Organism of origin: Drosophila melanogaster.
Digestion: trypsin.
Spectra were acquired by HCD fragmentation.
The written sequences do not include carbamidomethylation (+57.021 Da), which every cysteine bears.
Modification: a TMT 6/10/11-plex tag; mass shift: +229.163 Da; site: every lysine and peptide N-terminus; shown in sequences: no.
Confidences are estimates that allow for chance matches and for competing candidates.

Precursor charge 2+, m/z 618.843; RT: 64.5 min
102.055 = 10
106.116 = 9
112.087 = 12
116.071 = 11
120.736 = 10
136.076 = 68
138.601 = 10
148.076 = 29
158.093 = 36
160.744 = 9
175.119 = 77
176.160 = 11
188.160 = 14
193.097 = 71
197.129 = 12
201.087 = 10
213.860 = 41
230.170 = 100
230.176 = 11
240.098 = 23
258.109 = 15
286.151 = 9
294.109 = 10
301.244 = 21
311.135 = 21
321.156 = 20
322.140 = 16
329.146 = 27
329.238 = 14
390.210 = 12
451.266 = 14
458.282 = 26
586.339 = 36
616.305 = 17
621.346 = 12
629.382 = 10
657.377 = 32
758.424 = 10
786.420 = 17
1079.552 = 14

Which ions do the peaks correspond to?
y1 175.119, y3 451.266, y6++ 390.210, b1 329.238, b2 458.282, b3 586.339, b4 657.377, b5 786.420, y1-NH3 158.093, y2-NH3 321.156, a1 301.244, a4 629.382, a5 758.424, int(AE) 201.087, int(EQ-H2O) 240.098, int(EQ) 258.109, int(EQA-H2O) 311.135, int(EQA) 329.146, immonium E 102.055, immonium R-NH3 112.087, immonium Y 136.076, cleaved tag 230.170

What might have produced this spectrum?
VEQAELYR (secure, 99%)

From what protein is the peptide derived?
Brahma associated protein 170kD (Bap170, A1Z6M0), residues 699 to 706; it is shared, with other genes numbering 1.